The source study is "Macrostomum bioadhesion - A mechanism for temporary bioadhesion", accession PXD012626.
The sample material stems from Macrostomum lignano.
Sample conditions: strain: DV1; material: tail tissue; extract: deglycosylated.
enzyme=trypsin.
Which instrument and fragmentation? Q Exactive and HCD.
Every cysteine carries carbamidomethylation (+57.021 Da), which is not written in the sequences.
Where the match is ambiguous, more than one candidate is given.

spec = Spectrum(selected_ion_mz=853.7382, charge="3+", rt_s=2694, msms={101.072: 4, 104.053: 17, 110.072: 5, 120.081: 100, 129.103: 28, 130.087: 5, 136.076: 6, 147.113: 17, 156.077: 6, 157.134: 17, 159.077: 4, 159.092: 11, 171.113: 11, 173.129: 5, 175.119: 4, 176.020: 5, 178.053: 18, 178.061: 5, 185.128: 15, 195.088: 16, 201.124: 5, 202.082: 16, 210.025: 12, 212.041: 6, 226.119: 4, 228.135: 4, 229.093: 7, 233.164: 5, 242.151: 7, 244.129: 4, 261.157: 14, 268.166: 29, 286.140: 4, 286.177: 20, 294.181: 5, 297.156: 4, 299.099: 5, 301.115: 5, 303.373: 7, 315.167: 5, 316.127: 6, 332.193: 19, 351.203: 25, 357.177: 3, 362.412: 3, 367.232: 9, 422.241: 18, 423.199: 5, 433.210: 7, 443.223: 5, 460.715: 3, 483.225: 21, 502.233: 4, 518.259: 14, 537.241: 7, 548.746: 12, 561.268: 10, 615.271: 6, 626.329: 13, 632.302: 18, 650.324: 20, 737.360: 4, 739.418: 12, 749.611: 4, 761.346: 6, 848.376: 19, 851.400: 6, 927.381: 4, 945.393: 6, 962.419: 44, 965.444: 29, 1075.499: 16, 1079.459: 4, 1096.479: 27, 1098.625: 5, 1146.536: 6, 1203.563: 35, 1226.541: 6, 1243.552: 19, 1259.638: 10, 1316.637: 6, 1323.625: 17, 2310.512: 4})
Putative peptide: GHLDNISNNMFIGAINSENGEANK
Reliability: very high
Modifications: none | Molecular formula: C106H167N33O39S | Theoretical neutral mass: 2558.1820 Da | Bond coverage: 20 of 23 | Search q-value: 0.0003 | Precursor neutral mass: 2558.193 Da | Order taken from the database: G1-H2, L3-D4, G20-E21
Identified fragments:
104.053 → imm M
110.072 → imm H
120.081 → imm F
129.103 → y1-H2O
130.087 → y1-NH3
147.113 → y1
157.134 → int. AI-CO
171.113 → int. IG
173.129 → int. IS-CO
185.128 → int. AI
195.088 → b2
201.124 → int. IS
202.082 → int. SN
228.135 → int. NI
229.093 → int. NN
242.151 → int. IGA
244.129 → y2-NH3
261.157 → y2
301.115 → int. ENG
315.167 → y3-NH3
316.127 → int. SNN
332.193 → y3
423.199 → b4
443.223 → y4-H2O
483.225 → b9(2+)
518.259 → y5
537.241 → b5
548.746 → b10(2+)
615.271 → y6-NH3
632.302 → y6
650.324 → b6
737.360 → b7
761.346 → y7
848.376 → y8
851.400 → b8
945.393 → y9-NH3
962.419 → y9
965.444 → b9
1075.499 → y10
1079.459 → b10-NH3
1096.479 → b10
1146.536 → y11
1203.563 → y12
1243.552 → b11
1316.637 → y13